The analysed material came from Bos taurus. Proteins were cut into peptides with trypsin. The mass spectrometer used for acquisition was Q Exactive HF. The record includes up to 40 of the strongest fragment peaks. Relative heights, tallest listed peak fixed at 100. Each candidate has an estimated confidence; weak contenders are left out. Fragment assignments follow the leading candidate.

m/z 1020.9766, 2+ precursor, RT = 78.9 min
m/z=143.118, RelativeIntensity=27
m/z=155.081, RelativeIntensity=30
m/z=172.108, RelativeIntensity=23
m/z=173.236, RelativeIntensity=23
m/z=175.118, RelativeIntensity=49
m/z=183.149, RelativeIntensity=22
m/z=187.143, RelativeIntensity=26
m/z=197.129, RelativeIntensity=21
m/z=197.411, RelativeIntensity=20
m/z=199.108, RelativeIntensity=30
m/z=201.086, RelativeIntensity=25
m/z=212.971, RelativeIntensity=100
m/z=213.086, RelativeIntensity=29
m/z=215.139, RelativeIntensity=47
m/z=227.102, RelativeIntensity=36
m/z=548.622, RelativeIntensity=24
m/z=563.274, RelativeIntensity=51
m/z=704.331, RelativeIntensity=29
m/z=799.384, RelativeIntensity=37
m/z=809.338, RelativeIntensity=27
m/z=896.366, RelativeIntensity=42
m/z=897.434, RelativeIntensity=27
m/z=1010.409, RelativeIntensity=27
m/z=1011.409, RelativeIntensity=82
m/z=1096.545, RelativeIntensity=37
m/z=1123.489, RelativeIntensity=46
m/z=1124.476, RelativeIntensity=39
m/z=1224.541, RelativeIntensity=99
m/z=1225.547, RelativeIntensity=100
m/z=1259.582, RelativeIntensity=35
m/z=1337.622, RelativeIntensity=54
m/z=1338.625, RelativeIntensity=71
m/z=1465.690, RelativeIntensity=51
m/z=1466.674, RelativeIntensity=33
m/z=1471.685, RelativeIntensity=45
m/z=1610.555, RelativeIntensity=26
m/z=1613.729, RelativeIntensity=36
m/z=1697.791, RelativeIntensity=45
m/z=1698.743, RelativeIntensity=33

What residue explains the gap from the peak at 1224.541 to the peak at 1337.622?
A difference of 113.081 is observed; it matches leucine or isoleucine (L/I), residue mass 113.084.

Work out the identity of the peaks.
175.118 y1 | 201.086 b2 | 563.274 y5 | 704.331 b7 | 799.384 b8-H2O | 809.338 y7 | 896.366 y8 | 1010.409 y9 | 1123.489 y10 | 1224.541 y11 | 1225.547 y11 isotope | 1337.622 y12 | 1338.625 y12 isotope | 1465.690 y14

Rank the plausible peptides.
AELDFGAITLNSMDATSER
Confidence: confident
Close rivals: none found

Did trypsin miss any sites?
The peptide contains none.

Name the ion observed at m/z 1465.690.
Peak at m/z 1465.690, assigned y14: the last 14 residues (GAITLNSMDATSER), charge 1+.